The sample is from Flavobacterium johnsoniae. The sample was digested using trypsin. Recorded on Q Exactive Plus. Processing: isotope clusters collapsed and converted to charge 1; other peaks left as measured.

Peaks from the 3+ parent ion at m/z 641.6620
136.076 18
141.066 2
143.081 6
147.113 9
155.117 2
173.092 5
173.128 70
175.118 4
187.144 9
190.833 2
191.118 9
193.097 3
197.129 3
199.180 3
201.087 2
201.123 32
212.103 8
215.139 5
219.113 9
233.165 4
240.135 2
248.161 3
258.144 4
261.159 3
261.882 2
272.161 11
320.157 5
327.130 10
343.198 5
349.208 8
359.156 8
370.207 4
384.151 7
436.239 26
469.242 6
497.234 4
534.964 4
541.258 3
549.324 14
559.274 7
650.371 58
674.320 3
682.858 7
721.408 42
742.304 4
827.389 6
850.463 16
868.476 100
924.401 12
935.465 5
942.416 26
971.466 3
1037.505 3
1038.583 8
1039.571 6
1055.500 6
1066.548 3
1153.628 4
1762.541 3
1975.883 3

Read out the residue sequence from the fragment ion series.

The precursor sits at m/z 641.6620 with charge 3+, so the neutral mass is 1921.964 Da.

Take water plus a proton (19.018) as the start and read the y series from the C-terminus:
y1 147.113: +128.095 = K
y2 248.161: +101.048 = T
y3 349.208: +101.047 = T
y4 436.239: +87.031 = S
y5 549.324: +113.085 = L/I
y6 650.371: +101.047 = T
y7 721.408: +71.037 = A
y8 868.476: +147.068 = F
y10 1038.583: +170.107 = a gap (could be A + V, or G + L/I, in either order)
Interval from the last y ion to the full peptide (MH+): 884.39 = residues not identified by this step

b series, reading in from the N-terminus, initial value a proton (1.007):
b2 201.123: +200.116 = a gap (could be L/I + S, or T + V, in either order)
b3 272.161: +71.038 = A
b4 343.198: +71.037 = A
b6 559.274: +216.076 = a gap (could be C + L/I, or D + T, or E + S, in either order)
b(n) 942.416: +383.142 = residues not identified by this step
b(n) 1055.500: +113.084 = L/I

Joining the ladders at b 559.274 and y 1038.583: 326.12 = a gap consistent with Y + Y
Joining the ladders at b 942.416 and y 1038.583: 57.02 = G

What the steps support is (200.116 Da)AA(216.076 Da)(326.12 Da)GLFATLSTTK; they leave the rest open. Read L as L or I.

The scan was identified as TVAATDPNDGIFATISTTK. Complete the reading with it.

200.116: TV, 200.116 by calculation
216.076: TD, 216.075 by calculation
326.12: PND, 326.123 by calculation
Total: 1921.963 Da calculated, 1921.964 Da from the precursor.

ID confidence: very high
Peaks accounted for:
- y1, 147.113
- y2, 248.161
- y3, 349.208
- y4, 436.239
- y5, 549.324
- y6, 650.371
- y7, 721.408
- y8, 868.476
- y10, 1038.583
- y13++, 682.858
- b2, 201.123
- b3, 272.161
- b4, 343.198
- b6, 559.274
- b10, 942.416
- b11, 1055.500
- y8-H2O, 850.463
- b6-H2O, 541.258
- b10-H2O, 924.401
- a2, 173.128
- int(AA), 143.081
- int(AT), 173.092
- int(TI-CO), 187.144
- int(FA-CO), 191.118
- int(TI-H2O), 197.129
- int(PN), 212.103
- int(TI), 215.139
- int(FA), 219.113
- int(IF-CO), 233.165
- int(IF), 261.159
- int(DPN), 327.130
- int(AATD), 359.156
- int(PNDG), 384.151
- int(PNDGI), 497.234